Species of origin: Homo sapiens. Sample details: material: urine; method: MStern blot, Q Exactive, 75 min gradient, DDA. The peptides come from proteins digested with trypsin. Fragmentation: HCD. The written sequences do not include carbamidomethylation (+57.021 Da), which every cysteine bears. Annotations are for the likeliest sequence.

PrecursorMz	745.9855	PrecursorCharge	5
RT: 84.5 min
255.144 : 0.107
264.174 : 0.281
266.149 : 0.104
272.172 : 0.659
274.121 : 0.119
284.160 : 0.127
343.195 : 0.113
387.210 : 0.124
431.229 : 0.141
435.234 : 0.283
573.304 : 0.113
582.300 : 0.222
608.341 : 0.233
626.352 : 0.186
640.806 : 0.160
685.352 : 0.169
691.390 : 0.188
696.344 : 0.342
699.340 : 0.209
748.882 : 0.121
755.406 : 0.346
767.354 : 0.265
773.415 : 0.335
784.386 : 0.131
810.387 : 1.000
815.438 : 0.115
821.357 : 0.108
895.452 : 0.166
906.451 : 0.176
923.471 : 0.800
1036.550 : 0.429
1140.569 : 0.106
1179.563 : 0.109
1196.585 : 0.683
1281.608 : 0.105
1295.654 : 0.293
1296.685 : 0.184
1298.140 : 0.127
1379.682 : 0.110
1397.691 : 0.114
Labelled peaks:
m/z 272.172: y2 +PR
m/z 435.234: y3 +Y
m/z 582.300: y4 +F
m/z 696.344: y5 +N
m/z 810.387: y6 +N
m/z 923.471: y7 +L
m/z 1036.550: y8 +L
m/z 1196.585: y9 +C
m/z 1295.654: y10 +V
m/z 1298.140: y23 2+
m/z 343.195: b4
m/z 626.352: b7 +PSV
m/z 773.415: b8 +F
m/z 255.144: y2-NH3
m/z 906.451: y7-NH3
m/z 1179.563: y9-NH3
m/z 608.341: b7-H2O
m/z 755.406: b8-H2O
m/z 1296.685: b13-H2O
m/z 266.149: internal PSV-H2O
m/z 274.121: internal CL
m/z 284.160: internal PSV
m/z 431.229: internal PSVF
Sequences that fit:
1. TVAAPSVFIFPPSDEQLKSGTASVVCLLNNFYPR with an M+1 precursor | 0.85
2. something else | 0.15
PTMs: only the fixed ones; Molecular formula: C170H262N42O50S; Calculated mass: 3723.8971 Da; Intensity explained: 73%; Precursor neutral mass: 3724.891 Da (M+1 peak); Residues the ladder does not order: T1-A4, P5-V7, I9-P11, P12-V24, P33-R34